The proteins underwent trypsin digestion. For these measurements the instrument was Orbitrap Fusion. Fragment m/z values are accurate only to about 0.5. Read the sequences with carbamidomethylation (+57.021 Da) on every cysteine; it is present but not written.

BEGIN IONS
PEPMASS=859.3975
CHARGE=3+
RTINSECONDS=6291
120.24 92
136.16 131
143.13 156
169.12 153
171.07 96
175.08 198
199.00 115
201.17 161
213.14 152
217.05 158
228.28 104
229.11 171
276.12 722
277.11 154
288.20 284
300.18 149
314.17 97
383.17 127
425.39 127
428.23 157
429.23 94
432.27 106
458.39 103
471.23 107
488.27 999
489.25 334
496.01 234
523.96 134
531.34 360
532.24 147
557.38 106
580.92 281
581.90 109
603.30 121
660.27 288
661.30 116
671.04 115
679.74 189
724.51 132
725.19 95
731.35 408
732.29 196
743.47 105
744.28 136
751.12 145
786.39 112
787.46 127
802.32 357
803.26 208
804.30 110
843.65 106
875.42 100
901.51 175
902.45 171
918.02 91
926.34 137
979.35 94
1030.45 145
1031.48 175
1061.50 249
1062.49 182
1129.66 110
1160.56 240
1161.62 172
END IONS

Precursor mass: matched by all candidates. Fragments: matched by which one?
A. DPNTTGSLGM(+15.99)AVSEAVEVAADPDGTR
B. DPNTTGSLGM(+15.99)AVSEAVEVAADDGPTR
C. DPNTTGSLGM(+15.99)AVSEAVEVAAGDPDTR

Choice C (DPNTTGSLGM(+15.99)AVSEAVEVAAGDPDTR). Looking at matched b and y ions, we get 14 for A, 14 for B and 16 for C.

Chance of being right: 99%
Identified fragments: 488.27 is y(4) | 276.12 is y(2) | 731.35 is y(7) | 531.34 is b(11)²⁺ | 802.32 is y(8) | 489.25 is y(4) 13C | 660.27 is y(6) | 1061.50 is b(11) | 1160.56 is b(12) | 803.26 is y(8) 13C | 175.08 is y(1) | 732.29 is y(7) 13C | 1062.49 is b(11) 13C | 901.51 is y(9) | 1161.62 is b(12) 13C | 428.23 is b(4) | 213.14 is b(2) | 1030.45 is y(10) | 724.51 is b(15)²⁺ | 603.30 is y(5) | 661.30 is y(6) 13C | 786.39 is b(8) | 1129.66 is y(11) | 471.23 is y(4)-NH3